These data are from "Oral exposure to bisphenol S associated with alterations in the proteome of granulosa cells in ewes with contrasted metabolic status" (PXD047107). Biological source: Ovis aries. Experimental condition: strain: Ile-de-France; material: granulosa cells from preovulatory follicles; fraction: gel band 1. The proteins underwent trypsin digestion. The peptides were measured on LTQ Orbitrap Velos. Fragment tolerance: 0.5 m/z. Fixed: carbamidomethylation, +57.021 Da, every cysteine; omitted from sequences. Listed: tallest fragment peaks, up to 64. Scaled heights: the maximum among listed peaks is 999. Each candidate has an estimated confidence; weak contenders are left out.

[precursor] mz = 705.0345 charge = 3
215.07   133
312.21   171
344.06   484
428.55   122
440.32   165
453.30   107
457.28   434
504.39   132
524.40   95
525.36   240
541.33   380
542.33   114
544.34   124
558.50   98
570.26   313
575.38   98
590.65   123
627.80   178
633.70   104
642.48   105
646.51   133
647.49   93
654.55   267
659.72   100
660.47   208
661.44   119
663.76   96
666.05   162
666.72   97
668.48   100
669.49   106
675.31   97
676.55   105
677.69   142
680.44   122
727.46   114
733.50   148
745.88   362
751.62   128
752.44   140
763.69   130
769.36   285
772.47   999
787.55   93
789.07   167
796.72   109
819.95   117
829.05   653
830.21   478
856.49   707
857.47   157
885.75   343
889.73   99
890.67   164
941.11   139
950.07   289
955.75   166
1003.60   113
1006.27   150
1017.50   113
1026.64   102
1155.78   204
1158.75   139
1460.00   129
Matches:
- DVELLYPKEAVSDLTQHR (confident, 99%)
Mods: none
Precursor error: -1.6 ppm
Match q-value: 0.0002
Residues the ladder does not order: D1-V2, H17-R18
Explained peaks: 215.07 (b2), 312.21 (y2), 344.06 (b3), 440.32 (y3), 457.28 (b4), 524.40 (y4-NH3), 541.33 (y4), 542.33 (y4 M+1), 544.34 (b9^2+), 570.26 (b5), 642.48 (y11^2+), 654.55 (y5), 733.50 (b6), 752.44 (y6-NH3), 769.36 (y6), 772.47 (y13^2+), 829.05 (y14^2+), 856.49 (y7), 857.47 (y7 M+1), 885.75 (y15^2+), 950.07 (y16^2+), 955.75 (y8), 1026.64 (y9), 1155.78 (y10), 1158.75 (b10)